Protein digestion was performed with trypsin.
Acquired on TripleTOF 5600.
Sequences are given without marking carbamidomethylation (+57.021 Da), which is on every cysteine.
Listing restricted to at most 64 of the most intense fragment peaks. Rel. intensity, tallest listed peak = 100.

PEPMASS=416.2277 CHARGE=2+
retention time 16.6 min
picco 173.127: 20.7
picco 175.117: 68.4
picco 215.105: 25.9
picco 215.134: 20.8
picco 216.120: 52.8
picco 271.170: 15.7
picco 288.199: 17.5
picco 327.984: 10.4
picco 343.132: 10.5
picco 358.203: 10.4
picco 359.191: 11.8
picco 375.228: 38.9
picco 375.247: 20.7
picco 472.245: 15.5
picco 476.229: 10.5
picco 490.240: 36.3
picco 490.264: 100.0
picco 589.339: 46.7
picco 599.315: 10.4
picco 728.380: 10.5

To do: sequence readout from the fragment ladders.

The precursor, m/z 416.2277 with charge state 2+, has neutral mass 830.441 Da.

Starting from water plus a proton (19.018), the y series reads from the C-terminus:
y1 175.117: +156.099 = R
y2 288.199: +113.082 = L/I
y3 375.228: +87.029 = S
y4 490.264: +115.036 = D
y5 589.339: +99.075 = V
How far from the last y ion to MH+? 242.11 = a gap that fits E + L/I, or N + Q (order open)

That gives <242.11>VDSLR; these steps do not settle the rest. I and L are not distinguished.

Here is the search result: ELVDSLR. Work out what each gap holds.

242.11 = EL (calculated 242.127)
Whole peptide: calculated 830.450 Da, measured 830.441.

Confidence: 90%
Peak annotations:
490.264  y4
175.117  y1
589.339  y5
375.228  y3
215.134  a2
288.199  y2
271.170  y2-NH3
472.245  y4-H2O
358.203  y3-NH3